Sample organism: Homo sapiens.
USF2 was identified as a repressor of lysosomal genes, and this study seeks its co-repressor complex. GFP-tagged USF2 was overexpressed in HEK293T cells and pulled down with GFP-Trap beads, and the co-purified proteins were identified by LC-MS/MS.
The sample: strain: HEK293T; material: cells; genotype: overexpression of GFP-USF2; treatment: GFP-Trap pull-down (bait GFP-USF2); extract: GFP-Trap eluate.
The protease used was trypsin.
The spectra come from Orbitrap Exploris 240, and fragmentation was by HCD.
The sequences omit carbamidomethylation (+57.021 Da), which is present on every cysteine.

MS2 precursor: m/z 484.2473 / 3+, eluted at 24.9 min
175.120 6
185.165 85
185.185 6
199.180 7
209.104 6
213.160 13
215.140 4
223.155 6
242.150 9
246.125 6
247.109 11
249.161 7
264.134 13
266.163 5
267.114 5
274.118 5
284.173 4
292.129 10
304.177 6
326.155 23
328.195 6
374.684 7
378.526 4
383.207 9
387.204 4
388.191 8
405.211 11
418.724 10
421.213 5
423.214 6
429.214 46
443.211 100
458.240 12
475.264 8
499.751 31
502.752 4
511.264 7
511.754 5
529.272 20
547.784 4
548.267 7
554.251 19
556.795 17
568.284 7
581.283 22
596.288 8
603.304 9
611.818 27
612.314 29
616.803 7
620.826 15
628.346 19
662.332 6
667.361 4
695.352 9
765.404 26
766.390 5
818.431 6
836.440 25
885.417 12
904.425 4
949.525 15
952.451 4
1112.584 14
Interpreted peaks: 326.155 (b5++), 374.684 (b6++), 423.214 (b3), 443.211 (b7++), 499.751 (b8++), 511.264 (int. PHIY), 554.251 (b4), 581.283 (b9++), 616.803 (b10++), 885.417 (b7)
Assignment: RHEMPPHIYAIS [secure, 99%]
Elemental formula: C65H99N19O17S
Theoretical neutral mass: 1449.7187 Da
Error: +0.9 ppm
Explained intensity: 27%
Cleavages seen: 8 of 11
Source protein: Myosin-10 (MYH10, P35580)
Location: 147-158
Neutral mass: 1449.720 Da
Residues whose order the peaks leave open: R1-E3, I11-S12